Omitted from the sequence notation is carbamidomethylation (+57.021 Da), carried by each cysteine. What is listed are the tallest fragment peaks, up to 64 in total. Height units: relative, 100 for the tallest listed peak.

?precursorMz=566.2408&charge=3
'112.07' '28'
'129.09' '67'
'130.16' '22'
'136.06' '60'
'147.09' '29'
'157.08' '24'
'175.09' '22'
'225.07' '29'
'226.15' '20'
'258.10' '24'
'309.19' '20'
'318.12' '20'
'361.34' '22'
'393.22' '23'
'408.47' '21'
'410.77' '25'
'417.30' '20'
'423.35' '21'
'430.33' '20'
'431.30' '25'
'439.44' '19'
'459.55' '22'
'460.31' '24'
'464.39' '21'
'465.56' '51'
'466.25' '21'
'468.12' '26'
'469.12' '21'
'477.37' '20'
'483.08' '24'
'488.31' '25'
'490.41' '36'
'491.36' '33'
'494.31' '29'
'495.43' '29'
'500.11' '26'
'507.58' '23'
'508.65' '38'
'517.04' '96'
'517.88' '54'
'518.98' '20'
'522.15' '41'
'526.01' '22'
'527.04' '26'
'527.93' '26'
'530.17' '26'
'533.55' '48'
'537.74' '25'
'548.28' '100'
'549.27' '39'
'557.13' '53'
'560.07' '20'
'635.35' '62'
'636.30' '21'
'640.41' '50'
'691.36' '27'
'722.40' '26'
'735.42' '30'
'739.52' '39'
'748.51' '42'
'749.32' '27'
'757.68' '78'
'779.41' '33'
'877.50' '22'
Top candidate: LS[Phospho]LHEEEGSSGSEQK, 0.98
Chemical formula: C65H106N19O32P; Theoretical neutral mass: 1695.6989 Da; Precursor mass error: +1.0 ppm; Explained intensity: 23%; Protein: Ankyrin-3 (ANK3, Q12955)
Fragment annotation:
y1 147.09
y5 548.28
y6 635.35
y7 722.40
y8 779.41
b8++ 488.31
b6-H3PO4 691.36
b7-H3PO4++ 410.77
b8-H3PO4 877.50
b8-H3PO4++ 439.44
precursor-H3PO4+++ 533.55
y5 isotope 549.27
y6 isotope 636.30

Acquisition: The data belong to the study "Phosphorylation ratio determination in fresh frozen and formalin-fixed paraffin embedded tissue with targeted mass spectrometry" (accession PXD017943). Source organism: Homo sapiens. The study tests whether targeted parallel reaction monitoring (PRM) can determine phosphorylation ratios of selected phosphosites (AHNAK, CAMK2D, EIF4B, EGFR) in formalin-fixed paraffin-embedded (FFPE) tissue as well as in fresh frozen (FF) tissue. Normal brain and glioblastoma tissues were processed in parallel as FF and FFPE, with stable isotope labelled peptide spikes and repeated processing and injections to assess reproducibility. Experimental condition: material: fresh frozen brain tissue; clinical group: normal brain. Mass spectrometer used: Orbitrap Fusion Lumos. Fragments were measured at unit resolution, so match them within 0.5 m/z.